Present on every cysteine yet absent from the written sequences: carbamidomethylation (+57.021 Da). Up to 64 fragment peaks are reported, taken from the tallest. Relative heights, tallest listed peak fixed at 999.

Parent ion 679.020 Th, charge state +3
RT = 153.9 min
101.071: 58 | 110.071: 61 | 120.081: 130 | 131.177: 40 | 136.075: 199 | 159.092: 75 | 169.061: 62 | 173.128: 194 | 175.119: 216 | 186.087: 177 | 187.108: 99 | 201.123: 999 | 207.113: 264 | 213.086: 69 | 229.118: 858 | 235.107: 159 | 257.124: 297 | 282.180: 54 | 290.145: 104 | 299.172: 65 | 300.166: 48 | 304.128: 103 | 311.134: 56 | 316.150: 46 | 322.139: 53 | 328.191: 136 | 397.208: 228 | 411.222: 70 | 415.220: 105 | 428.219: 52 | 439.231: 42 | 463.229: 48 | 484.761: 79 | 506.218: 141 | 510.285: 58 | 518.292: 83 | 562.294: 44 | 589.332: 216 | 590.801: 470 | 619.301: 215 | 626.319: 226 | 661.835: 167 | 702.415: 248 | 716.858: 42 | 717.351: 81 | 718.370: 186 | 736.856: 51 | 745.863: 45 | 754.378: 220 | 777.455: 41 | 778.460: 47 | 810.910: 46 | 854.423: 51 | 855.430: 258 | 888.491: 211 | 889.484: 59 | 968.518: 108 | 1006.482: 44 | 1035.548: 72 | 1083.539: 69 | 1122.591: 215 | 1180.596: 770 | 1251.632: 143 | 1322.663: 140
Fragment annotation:
101.071,Imm-Q
110.071,Imm-H
175.119,y1
186.087,internal GQ
187.108,internal VS
201.123,a2
213.086,internal PD
229.118,b2
257.124,internal GQA
290.145,y2
299.172,internal LGQ
397.208,b4-H2O
415.220,b4
428.219,y7++
463.229,internal PDLH
484.761,y8++
506.218,y4
562.294,internal PDLHV
590.801,y10++
619.301,y5
626.319,y11++
661.835,y12++
716.858,y13-H2O++
717.351,y13-NH3++
718.370,y6
745.863,y14-NH3++
754.378,y14++
810.910,y15++
855.430,y7
968.518,y8
1083.539,y9
1180.596,y10
1251.632,y11
1322.663,y12
Match: DLVSLGQAAPDLHVLSEDR
How sure: high
Monoisotopic mass: 2034.0382 Da; Intensity explained: 69%; Measured neutral mass: 2034.038 Da

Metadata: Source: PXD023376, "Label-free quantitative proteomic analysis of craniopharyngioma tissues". The specimen is from Homo sapiens. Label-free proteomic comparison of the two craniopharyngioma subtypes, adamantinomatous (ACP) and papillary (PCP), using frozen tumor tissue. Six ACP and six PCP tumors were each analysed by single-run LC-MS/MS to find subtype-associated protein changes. Recorded for this sample: material: tumor tissue; clinical group: adamantinomatous craniopharyngioma. The protease used was trypsin. Instrument and fragmentation method: Q Exactive Plus, HCD.